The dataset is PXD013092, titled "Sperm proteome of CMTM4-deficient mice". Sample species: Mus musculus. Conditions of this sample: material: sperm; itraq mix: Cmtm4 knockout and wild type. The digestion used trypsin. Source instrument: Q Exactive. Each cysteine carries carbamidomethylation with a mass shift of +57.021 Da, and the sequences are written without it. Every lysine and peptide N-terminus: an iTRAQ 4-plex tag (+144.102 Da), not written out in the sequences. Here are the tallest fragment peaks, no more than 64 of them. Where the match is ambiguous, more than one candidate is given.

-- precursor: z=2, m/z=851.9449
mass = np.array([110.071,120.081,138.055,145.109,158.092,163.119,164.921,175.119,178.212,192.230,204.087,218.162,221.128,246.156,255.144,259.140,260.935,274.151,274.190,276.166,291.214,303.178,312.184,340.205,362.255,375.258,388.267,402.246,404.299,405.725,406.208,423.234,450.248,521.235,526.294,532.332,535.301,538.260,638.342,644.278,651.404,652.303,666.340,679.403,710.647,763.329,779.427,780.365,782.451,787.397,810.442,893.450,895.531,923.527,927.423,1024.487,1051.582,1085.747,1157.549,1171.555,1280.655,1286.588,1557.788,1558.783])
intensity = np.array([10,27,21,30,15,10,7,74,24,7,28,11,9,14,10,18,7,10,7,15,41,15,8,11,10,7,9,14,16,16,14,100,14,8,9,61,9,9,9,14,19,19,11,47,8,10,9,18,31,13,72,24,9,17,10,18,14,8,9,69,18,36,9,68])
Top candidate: KDFMIQGGDFTR [almost certain]
Formula: C70[13C]6H119N19[15N]2O21S
Monoisotopic mass: 1701.8752 Da
Error: +0.0 ppm
Organism: Mus musculus
Observed mass: 1701.875 Da
Termini: one end was not made by the enzyme
Residues whose order the peaks leave open: none
Peaks accounted for:
m/z 120.081: immonium F
m/z 145.109: whole tag
m/z 158.092: y1-17
m/z 175.119: y1
m/z 259.140: y2-17
m/z 276.166: y2
m/z 406.208: y3-17
m/z 423.234: y3
m/z 521.235: y4-17
m/z 526.294: b6(2+)
m/z 532.332: b2
m/z 538.260: y4
m/z 651.404: a3
m/z 652.303: y6
m/z 679.403: b3
m/z 763.329: y7-17
m/z 780.365: y7
m/z 782.451: a4
m/z 810.442: b4
m/z 893.450: y8
m/z 895.531: a5
m/z 923.527: b5
m/z 1024.487: y9
m/z 1051.582: b6
m/z 1171.555: y10
m/z 1280.655: b9
m/z 1286.588: y11